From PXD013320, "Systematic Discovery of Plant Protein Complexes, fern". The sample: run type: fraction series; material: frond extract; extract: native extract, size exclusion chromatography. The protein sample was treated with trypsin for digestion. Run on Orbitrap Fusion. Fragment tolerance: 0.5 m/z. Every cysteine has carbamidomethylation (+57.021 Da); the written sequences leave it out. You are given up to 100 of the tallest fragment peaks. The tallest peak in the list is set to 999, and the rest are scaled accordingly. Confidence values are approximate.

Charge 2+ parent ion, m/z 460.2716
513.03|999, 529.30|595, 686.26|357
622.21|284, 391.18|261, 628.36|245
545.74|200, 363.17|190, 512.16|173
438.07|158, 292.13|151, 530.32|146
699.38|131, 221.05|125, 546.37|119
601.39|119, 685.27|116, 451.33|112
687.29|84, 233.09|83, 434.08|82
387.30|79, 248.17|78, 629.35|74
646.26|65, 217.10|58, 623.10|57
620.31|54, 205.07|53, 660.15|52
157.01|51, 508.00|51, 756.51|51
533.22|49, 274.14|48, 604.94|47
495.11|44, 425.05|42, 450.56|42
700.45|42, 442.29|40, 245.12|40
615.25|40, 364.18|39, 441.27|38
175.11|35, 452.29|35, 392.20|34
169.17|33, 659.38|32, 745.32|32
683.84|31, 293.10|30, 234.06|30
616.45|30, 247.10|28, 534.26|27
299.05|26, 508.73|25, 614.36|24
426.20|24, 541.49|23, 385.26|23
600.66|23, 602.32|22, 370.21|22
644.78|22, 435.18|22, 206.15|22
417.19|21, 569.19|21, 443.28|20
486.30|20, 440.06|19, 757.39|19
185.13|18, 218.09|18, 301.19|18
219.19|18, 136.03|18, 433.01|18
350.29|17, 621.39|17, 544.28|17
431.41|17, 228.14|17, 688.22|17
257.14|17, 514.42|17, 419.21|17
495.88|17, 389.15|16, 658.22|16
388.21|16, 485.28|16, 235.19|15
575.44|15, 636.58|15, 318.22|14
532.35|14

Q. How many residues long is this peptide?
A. A total of 9 residues.

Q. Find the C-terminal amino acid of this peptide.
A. Arginine, symbol R.

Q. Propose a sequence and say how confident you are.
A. YGAVAALVR
Confidence: 99%
Not ruled out: nothing close

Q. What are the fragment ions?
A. 529.30 y5 | 391.18 b4 | 628.36 y6 | 363.17 a4 | 292.13 b3 | 530.32 y5 M+1 | 699.38 y7 | 221.05 b2 | 451.33 p-H2O^2 | 387.30 y3 | 629.35 y6 M+1 | 646.26 b7 | 756.51 y8 | 533.22 b6 | 700.45 y7 M+1 | 441.27 y4-NH3 | 175.11 y1 | 392.20 b4 M+1 | 745.32 b8 | 370.21 y3-NH3 | 757.39 y8 M+1 | 388.21 y3 M+1

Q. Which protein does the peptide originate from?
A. Carboxypeptidase Q (KP509_15G019300, A0A8T2T3J2), residues 204 to 212; the same sequence is also encoded elsewhere (other genes: 1).

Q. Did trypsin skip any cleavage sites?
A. No.